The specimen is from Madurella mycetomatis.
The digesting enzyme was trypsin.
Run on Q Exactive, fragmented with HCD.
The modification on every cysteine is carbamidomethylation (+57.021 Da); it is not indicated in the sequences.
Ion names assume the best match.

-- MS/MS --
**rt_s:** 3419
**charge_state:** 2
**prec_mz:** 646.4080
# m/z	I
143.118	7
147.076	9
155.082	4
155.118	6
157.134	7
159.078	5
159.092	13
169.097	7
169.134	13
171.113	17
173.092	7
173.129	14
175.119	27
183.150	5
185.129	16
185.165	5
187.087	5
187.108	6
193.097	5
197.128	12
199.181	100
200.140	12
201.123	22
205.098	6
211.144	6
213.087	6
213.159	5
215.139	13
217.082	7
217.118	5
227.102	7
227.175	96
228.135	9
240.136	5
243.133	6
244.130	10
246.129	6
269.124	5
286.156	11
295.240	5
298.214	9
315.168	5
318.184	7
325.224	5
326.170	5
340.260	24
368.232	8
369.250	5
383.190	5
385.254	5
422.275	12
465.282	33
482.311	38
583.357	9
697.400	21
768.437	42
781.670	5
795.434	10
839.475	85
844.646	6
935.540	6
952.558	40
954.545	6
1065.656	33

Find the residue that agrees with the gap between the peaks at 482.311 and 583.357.
Between the peaks lies a gap of 101.046, matching threonine (T), for which the residue mass is 101.048.

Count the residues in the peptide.
12 residues.

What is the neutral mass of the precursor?
Neutral mass: 1290.801 Da; formula: (m/z − 1.00728) × 2.

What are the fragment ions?
175.12 -> y1; 385.25 -> y3; 482.31 -> y4; 583.36 -> y5; 697.40 -> y6; 768.44 -> y7; 839.48 -> y8; 952.56 -> y9; 227.18 -> b2; 340.26 -> b3; 368.23 -> y3-NH3; 465.28 -> y4-NH3; 935.54 -> y9-NH3; 199.18 -> a2; 157.13 -> internal IA-CO; 183.15 -> internal PL-CO; 185.13 -> internal IA; 211.14 -> internal PL; 298.21 -> internal LIA; 369.25 -> internal LIAA

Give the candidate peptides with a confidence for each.
LILIAANTPPLR, 99%